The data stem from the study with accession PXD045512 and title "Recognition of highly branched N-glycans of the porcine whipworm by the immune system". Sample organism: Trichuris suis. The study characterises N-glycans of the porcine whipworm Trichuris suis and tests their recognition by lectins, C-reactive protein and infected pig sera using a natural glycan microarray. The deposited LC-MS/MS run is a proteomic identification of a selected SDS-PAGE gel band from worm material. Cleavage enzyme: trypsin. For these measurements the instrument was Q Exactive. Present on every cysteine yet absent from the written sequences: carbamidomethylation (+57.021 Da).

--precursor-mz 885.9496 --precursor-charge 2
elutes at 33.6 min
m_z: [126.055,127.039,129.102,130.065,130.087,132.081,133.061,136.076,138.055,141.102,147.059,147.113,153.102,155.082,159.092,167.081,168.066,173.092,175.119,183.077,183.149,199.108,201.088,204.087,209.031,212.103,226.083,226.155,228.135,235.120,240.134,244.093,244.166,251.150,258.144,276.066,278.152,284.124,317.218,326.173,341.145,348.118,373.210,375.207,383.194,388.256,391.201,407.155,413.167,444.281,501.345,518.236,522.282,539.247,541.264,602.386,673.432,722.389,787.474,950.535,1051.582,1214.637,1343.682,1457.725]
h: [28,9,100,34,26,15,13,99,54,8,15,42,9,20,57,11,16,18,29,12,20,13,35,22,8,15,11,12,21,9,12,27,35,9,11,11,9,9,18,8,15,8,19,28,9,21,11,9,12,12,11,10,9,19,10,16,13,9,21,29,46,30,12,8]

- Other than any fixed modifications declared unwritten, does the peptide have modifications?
  No reportable modification.

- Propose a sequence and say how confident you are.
  EALNEYTYNATLAGLK
Certainty: almost certain, 99%
Could also be: none close

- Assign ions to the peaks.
  147.113	y1
317.218	y3
388.256	y4
501.345	y5
602.386	y6
673.432	y7
787.474	y8
950.535	y9
1051.582	y10
1214.637	y11
1343.682	y12
1457.725	y13
201.088	b2
129.102	y1-H2O
130.087	y1-NH3
183.077	b2-H2O
539.247	b5-H2O
173.092	a2
407.155	internal NEY
136.076	imm(Y)

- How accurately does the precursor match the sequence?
  Calculated m/z 885.9491 implies an error of +0.6 ppm.

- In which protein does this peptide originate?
  Insulin-degrading enzyme (M513_00656, A0A085MMI4), residues 604 to 619; it is shared, with other genes numbering 1.

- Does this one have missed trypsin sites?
  None present.